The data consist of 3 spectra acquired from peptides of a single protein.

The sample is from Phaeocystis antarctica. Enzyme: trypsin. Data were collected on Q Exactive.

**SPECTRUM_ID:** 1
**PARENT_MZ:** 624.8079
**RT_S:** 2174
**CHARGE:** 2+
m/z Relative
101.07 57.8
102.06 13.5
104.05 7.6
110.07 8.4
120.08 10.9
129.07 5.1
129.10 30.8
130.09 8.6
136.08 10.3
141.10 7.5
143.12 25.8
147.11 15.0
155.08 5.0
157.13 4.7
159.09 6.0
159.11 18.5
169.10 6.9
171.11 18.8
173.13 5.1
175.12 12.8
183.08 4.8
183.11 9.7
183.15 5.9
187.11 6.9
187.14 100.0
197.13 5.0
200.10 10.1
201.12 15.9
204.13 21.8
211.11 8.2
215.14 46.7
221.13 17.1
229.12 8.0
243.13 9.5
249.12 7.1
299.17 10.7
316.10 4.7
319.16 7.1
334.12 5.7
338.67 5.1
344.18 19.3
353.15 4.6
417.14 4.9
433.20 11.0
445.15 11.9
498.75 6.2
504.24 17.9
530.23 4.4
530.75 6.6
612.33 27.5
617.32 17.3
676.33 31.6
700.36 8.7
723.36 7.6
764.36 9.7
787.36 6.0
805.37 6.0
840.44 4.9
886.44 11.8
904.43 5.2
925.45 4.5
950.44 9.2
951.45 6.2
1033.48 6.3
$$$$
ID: VAQWM(+15.99)LANDGK
Estimated probability: 99%
Peak identities: 147.11 -> y1, 204.13 -> y2, 319.16 -> y3, 433.20 -> y4, 504.24 -> y5, 617.32 -> y6, 764.36 -> y7, 950.44 -> y8, 171.11 -> b2, 299.17 -> b3, 129.10 -> y1-H2O, 130.09 -> y1-NH3, 187.11 -> y2-NH3, 700.36 -> y7-CH4SO, 886.44 -> y8-CH4SO, 530.75 -> y9-H2O^2+, 143.12 -> a2, 101.07 -> immonium Q, 104.05 -> immonium M, 159.09 -> immonium W

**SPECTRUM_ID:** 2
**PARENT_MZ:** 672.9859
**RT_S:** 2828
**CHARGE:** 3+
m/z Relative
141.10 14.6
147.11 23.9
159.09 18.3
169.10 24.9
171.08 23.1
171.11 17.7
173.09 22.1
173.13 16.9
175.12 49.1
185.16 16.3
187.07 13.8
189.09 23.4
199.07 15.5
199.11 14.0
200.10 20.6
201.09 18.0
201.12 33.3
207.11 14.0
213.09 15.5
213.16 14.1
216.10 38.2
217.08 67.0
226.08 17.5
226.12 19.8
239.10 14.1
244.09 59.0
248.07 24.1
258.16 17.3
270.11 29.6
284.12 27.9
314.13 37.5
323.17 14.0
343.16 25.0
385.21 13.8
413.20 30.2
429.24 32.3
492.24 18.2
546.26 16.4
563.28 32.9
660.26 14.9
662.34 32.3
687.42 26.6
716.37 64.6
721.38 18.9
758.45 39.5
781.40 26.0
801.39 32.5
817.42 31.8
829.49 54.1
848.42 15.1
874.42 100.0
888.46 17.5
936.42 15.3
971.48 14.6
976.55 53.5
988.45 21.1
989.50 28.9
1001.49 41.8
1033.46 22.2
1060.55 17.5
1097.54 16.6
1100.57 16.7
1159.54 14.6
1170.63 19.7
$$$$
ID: TDAQC(+57.02)AEAGHFAAGTIIQR
Estimated probability: 90%
Peak identities: 175.12 -> y1, 687.42 -> y6, 758.45 -> y7, 829.49 -> y8, 976.55 -> y9, 1170.63 -> y11, 721.38 -> y14^2+, 801.39 -> y15^2+, 217.08 -> b2, 199.07 -> b2-H2O, 270.11 -> b3-H2O, 189.09 -> a2, 200.10 -> internal AAG

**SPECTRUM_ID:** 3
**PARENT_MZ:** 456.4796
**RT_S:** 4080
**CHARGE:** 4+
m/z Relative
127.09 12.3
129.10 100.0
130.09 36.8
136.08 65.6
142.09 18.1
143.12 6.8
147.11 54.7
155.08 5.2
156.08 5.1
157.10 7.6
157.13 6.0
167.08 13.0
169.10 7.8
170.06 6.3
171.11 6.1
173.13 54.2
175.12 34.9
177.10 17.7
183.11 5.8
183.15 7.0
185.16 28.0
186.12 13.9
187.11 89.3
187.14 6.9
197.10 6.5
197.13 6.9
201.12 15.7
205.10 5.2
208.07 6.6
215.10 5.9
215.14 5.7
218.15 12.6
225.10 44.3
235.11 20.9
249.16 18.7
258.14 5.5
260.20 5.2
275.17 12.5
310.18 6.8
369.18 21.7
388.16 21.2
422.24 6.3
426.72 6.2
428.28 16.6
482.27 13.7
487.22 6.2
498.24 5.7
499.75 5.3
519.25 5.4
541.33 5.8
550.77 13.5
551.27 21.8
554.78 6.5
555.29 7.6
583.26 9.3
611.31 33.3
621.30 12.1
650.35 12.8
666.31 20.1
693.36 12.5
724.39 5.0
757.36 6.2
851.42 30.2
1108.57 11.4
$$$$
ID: DVSHYIGSIGKDEFGAK
Estimated probability: 99%
Peak identities: 147.11 -> y1, 218.15 -> y2, 275.17 -> y3, 422.24 -> y4, 666.31 -> y6, 851.42 -> y8, 554.78 -> y11^2+, 215.10 -> b2, 129.10 -> y1-H2O, 130.09 -> y1-NH3, 201.12 -> y2-NH3, 258.14 -> y3-NH3, 187.11 -> a2, 388.16 -> internal SHY, 136.08 -> immonium Y

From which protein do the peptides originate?
Adenosine kinase (PANT1444_LOCUS18056, A0A7S0HYE6).

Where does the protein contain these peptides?
VAQWMLANDGK (46-56), DVSHYIGSIGKDEFGAK (58-74), TDAQCAEAGHFAAGTIIQR (299-317).

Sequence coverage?
47 of its 332 residues (14%).